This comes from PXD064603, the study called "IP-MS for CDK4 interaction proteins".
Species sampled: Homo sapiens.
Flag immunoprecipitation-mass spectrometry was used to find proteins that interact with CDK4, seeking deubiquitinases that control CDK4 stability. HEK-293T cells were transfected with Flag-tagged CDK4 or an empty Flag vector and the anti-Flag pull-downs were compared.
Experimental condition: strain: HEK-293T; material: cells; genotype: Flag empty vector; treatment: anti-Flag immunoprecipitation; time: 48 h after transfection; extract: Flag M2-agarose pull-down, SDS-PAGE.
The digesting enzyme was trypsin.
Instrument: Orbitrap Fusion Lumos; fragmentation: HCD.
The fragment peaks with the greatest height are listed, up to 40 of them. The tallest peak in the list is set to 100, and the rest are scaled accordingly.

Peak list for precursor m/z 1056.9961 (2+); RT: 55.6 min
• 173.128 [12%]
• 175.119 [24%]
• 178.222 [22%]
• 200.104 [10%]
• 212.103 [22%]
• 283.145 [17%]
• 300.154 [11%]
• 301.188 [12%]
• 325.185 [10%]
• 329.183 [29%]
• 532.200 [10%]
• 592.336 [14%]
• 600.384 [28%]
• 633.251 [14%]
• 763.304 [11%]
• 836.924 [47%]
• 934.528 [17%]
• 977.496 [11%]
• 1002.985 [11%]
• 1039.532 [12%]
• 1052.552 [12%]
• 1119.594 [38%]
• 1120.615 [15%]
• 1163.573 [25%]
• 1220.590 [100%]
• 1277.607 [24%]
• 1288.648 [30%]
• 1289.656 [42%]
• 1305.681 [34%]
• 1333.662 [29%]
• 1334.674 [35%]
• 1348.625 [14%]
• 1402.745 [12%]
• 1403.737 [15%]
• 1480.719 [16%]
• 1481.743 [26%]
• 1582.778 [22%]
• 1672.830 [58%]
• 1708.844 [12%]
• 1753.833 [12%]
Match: STNGD(cam)TFLGGEDFDQALLR 40%; or (cam)-STNGDTFLGGEDFDQALLR 35%
The fragments leave the site open.
Annotated peaks (top candidate):
175.119: y1
532.200: b5
600.384: y5
633.251: b6
763.304: b7-NH3
977.496: y8
1163.573: y10
1220.590: y11
1333.662: y12
1334.674: y12 isotope
1480.719: y13
1753.833: y15